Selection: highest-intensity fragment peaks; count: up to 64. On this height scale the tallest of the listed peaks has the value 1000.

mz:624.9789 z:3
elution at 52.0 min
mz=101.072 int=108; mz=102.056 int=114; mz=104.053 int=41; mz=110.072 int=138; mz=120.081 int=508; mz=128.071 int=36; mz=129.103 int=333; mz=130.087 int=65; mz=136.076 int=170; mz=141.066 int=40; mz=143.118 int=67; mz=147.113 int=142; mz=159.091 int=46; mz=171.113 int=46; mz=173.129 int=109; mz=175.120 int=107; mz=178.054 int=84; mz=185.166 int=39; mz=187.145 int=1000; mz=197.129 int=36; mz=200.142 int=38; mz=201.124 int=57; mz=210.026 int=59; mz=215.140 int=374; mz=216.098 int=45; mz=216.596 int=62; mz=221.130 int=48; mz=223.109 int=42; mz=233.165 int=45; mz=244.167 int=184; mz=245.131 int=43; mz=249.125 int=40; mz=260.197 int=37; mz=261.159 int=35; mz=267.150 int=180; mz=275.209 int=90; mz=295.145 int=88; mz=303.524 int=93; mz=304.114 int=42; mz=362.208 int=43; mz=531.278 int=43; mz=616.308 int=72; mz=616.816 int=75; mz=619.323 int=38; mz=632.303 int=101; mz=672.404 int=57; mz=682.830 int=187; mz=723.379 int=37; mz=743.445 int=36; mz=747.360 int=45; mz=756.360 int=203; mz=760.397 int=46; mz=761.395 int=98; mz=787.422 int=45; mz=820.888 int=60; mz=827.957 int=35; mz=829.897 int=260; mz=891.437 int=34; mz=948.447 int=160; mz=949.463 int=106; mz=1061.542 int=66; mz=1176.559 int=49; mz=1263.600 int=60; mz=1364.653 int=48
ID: TLFFTSDLGMNQQDKK (0.99)
Modified residues: none | Chemical formula: C82H129N21O27S | Mass error: +3.3 ppm | Explained intensity: 66% | Cleavages seen: 10 of 15 | From protein: Methylthioribose kinase (mtnK, A0ABT6TDK9) | Residues: 143-158
Annotation:
immonium Q	101.07
immonium M	104.05
immonium F	120.08
y1-H2O	129.10
y1-NH3	130.09
int LG-CO	143.12
y1	147.11
int LG	171.11
a2	187.15
b2-H2O	197.13
b2	215.14
int FT-CO	221.13
int LF-CO	233.17
int FT	249.13
int LF	261.16
int FF-CO	267.15
y2	275.21
int FF	295.15
int TSD	304.11
b3	362.21
y9 2+	531.28
y11 2+	632.30
y12 2+	682.83
y13-H2O 2+	747.36
y13 2+	756.36
y6	760.40
y14-H2O 2+	820.89
y14 2+	829.90
y7	891.44
y9	1061.54
y10	1176.56
y11	1263.60
y12	1364.65

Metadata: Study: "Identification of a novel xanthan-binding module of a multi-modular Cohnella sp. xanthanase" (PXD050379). Sampled organism(s): Cohnella sp. The sample: strain: 56 VKM B-36720; genome: JAZDQE000000000; material: culture supernatant (secretome); extract: in-gel tryptic digest. The protease used was trypsin. These are HCD spectra acquired on Q Exactive HF.